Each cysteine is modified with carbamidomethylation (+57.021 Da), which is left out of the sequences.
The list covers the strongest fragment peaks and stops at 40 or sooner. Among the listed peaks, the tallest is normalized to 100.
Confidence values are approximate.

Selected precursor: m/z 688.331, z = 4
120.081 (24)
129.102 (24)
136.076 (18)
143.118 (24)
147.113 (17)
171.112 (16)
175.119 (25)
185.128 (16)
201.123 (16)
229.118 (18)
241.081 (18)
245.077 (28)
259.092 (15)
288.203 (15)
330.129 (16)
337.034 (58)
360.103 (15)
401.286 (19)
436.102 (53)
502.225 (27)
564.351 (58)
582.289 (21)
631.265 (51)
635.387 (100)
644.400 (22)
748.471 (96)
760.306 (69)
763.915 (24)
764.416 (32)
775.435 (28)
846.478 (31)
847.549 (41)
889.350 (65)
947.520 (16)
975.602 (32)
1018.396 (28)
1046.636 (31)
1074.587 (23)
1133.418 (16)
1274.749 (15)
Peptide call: RSEEEEEEDEDVDLAQVLAYLLR
Reliability: 99%
Modifications: none; Elemental formula: C116H184N30O47; Calculated monoisotopic mass: 2749.2930 Da; Share of listed intensity explained: 64%; Bond coverage: 15 of 22; Protein: DDB1- and CUL4-associated factor 11 (DCAF11, Q8TEB1); Protein positions: 29-51; Observed mass: 2749.295 Da; Residues whose order the peaks leave open: R1-E4, E10-V12, D13-L14, Q16-V17
Ions assigned:
175.12,y1
288.20,y2
401.29,y3
564.35,y4
635.39,y5
748.47,y6
975.60,y8
1046.64,y9
1274.75,y11
502.23,b4
631.27,b5
760.31,b6
889.35,b7
1018.40,b8
1133.42,b9
185.13,internal LA
201.12,internal DL-CO
229.12,internal DL
241.08,internal EE-H2O
245.08,internal ED
259.09,internal EE
330.13,internal DVD
360.10,internal DED
136.08,Y immonium

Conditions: Biological source: Homo sapiens. Enzymatic digestion was performed using trypsin. Fragmentation was done with HCD.